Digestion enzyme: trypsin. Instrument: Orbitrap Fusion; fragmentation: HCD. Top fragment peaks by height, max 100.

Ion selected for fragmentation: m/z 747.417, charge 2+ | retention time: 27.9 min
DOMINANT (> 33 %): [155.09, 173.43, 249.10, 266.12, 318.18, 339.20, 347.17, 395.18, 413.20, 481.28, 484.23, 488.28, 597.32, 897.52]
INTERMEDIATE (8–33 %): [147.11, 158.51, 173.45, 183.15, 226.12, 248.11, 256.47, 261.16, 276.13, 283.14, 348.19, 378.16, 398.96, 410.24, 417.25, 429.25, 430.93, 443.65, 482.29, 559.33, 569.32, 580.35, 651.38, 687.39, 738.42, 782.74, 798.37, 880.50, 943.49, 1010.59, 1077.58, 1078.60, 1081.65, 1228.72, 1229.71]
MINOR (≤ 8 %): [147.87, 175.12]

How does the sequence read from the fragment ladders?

For the precursor at m/z 747.417 in charge state 2+, the neutral mass is 1492.819 Da.

y-ion ladder, read starting at the C-terminus, from H2O plus a proton (19.018):
y1 147.11: +128.09 = K
y2 261.16: +114.05 = N
y3 318.18: +57.02 = G
y4 417.25: +99.07 = V
y5 488.28: +71.03 = A
y6 559.33: +71.05 = A
y7 687.39: +128.06 = Q
y9 897.52: +210.13 = a gap, perhaps L/I + P
y10 1010.59: +113.07 = L/I
Intact peptide (MH+) less the final y ion: 483.24 = residues left unassigned

b series from the N-terminal end, starting value H+ (1.007):
b2 266.12: +265.11 = a gap, perhaps H + Q
b3 413.20: +147.08 = F
b4 484.23: +71.03 = A
b5 597.32: +113.09 = L/I
b ion 1077.58: +480.26 = residues left unassigned

Partial sequence: <265.11>FAL<210.13>QAAVGNK. Each L may be isoleucine.

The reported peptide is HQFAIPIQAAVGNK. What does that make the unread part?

The gap of 265.11 is HQ, calculated 265.117.
The gap of 210.13 is PI, calculated 210.137.
The whole peptide comes to 1492.815 Da, against 1492.819 measured.

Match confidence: firm
Ions assigned: 147.11 -> y1, 248.11 -> b2-H2O, 249.10 -> b2-NH3, 261.16 -> y2, 266.12 -> b2, 318.18 -> y3, 339.20 -> int PIQ, 347.17 -> int QFA, 395.18 -> b3-H2O, 410.24 -> int PIQA, 413.20 -> b3, 417.25 -> y4, 429.25 -> int FAIP, 481.28 -> int PIQAA, 484.23 -> b4, 488.28 -> y5, 559.33 -> y6, 569.32 -> a5, 580.35 -> int PIQAAV, 597.32 -> b5, 687.39 -> y7, 738.42 -> p-H2O^2, 880.50 -> y9-NH3, 897.52 -> y9, 1010.59 -> y10, 1077.58 -> b10, 1081.65 -> y11, 1228.72 -> y12